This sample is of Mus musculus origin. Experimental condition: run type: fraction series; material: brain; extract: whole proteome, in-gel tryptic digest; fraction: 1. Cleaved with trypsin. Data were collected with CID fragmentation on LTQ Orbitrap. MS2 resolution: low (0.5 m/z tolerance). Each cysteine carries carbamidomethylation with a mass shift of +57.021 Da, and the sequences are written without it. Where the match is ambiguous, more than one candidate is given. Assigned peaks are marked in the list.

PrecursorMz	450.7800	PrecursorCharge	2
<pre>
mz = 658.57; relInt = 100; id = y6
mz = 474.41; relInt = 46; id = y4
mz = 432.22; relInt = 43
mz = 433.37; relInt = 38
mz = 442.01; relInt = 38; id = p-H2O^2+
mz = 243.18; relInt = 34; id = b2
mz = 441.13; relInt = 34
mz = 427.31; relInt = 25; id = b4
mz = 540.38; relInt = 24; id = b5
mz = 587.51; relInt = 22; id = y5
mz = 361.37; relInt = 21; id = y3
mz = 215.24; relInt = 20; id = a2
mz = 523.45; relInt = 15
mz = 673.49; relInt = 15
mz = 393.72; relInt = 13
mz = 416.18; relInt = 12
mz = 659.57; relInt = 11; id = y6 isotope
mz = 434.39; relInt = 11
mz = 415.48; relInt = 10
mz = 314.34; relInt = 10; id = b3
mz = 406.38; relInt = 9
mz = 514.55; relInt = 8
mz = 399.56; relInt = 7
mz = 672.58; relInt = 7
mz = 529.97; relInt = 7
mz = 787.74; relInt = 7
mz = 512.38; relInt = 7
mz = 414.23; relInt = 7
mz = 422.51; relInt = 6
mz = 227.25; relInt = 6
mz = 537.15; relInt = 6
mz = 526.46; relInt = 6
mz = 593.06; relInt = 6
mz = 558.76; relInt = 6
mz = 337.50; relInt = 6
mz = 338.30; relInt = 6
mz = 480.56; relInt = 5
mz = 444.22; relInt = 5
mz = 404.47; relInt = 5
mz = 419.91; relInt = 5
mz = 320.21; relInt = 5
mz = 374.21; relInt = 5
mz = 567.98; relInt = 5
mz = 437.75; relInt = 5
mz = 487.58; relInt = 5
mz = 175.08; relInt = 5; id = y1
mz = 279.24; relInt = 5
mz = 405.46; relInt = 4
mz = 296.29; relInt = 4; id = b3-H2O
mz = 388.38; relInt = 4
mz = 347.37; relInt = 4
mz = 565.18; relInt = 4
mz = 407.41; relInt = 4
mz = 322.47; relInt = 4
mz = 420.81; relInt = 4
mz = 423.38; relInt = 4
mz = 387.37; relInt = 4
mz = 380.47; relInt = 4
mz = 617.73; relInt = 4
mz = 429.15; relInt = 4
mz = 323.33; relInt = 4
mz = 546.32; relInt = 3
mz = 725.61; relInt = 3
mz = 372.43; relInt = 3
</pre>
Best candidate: LEALLSVR, 99%
Modifications: none; Monoisotopic mass: 899.5440 Da; Mass error: +1.6 ppm; Matched intensity: 47%; Bonds covered: 5 of 7; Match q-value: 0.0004; From protein: Nesprin-1 (Syne1, Q6ZWR6); Location: 3321-3328